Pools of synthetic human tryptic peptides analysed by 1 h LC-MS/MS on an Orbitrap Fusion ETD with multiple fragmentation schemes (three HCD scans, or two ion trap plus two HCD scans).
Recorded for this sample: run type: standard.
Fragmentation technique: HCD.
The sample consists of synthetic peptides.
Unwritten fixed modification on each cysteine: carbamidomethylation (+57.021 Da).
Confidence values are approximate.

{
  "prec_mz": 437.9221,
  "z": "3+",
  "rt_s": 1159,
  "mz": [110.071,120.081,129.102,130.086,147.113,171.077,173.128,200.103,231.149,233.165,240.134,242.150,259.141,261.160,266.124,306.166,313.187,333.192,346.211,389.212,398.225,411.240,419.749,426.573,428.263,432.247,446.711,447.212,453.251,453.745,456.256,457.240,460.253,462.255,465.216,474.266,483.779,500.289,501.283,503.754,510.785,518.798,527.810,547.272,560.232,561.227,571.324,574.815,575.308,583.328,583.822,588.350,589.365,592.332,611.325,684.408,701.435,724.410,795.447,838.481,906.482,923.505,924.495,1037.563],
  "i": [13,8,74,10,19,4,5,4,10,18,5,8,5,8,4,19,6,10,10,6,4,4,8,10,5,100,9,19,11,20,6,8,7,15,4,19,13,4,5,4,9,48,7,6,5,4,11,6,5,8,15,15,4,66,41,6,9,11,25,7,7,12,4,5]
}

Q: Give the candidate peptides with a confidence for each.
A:
1. KFLQAIHQAQK | near certain, 99%

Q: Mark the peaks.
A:
* 110.071 = immonium H
* 120.081 = immonium F
* 129.102 = y1-H2O
* 130.086 = y1-NH3
* 147.113 = y1
* 200.103 = int(QA)
* 233.165 = int(FL-CO)
* 242.150 = int(LQ)
* 259.141 = b2-NH3
* 261.160 = int(FL)
* 266.124 = int(HQ)
* 306.166 = y5++
* 313.187 = int(LQA)
* 346.211 = y3
* 398.225 = y7++
* 411.240 = b7-NH3++
* 419.749 = b7++
* 432.247 = precursor-NH3+++
* 453.745 = y8-NH3++
* 456.256 = y4-H2O
* 457.240 = y4-NH3
* 460.253 = int(FLQA)
* 462.255 = y8++
* 465.216 = int(HQAQ)
* 474.266 = y4
* 483.779 = b8++
* 500.289 = b4-NH3
* 510.785 = b9-NH3++
* 518.798 = y9++
* 571.324 = b5-NH3
* 574.815 = b10-NH3++
* 583.328 = b10++
* 583.822 = y10-NH3++
* 588.350 = b5
* 592.332 = y10++
* 611.325 = y5
* 684.408 = b6-NH3
* 701.435 = b6
* 724.410 = y6
* 795.447 = y7
* 906.482 = y8-NH3
* 923.505 = y8

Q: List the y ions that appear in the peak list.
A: y1, y3, y4, y5, y6, y7, y8, y9 and y10.

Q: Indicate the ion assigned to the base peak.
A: The ion precursor-NH3+++ gives the peak at m/z 432.247; it corresponds to the whole peptide after loss of ammonia.